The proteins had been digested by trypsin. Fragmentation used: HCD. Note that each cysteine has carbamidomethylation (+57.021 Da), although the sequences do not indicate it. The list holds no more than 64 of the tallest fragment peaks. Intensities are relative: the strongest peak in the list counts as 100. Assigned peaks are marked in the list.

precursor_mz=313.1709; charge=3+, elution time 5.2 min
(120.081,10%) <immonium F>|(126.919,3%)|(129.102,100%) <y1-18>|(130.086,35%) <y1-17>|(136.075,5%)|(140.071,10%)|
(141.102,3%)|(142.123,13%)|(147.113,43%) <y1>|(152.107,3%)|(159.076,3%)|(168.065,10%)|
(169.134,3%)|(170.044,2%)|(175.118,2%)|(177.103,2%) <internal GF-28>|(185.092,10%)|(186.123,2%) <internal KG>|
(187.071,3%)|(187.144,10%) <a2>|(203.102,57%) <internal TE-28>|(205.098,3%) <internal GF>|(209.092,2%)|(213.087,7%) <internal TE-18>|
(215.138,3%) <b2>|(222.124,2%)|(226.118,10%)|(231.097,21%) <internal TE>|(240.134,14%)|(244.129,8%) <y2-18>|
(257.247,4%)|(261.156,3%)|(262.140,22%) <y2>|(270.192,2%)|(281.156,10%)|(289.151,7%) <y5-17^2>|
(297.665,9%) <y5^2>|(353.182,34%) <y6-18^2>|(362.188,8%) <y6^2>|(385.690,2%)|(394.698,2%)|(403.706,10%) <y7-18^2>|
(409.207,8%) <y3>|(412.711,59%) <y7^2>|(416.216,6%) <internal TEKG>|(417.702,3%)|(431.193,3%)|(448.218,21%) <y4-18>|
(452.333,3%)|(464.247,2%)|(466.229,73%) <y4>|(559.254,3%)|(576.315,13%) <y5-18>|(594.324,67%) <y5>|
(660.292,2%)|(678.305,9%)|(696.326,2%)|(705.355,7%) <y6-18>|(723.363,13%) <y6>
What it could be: {"LTEKGFDK": "99%"}
Chemical formula: C42H68N10O14 | Calculated mass: 936.4916 Da | Bonds covered: 7 of 7 | Neutral mass: 936.491 Da | Order not fixed by the main ion series: none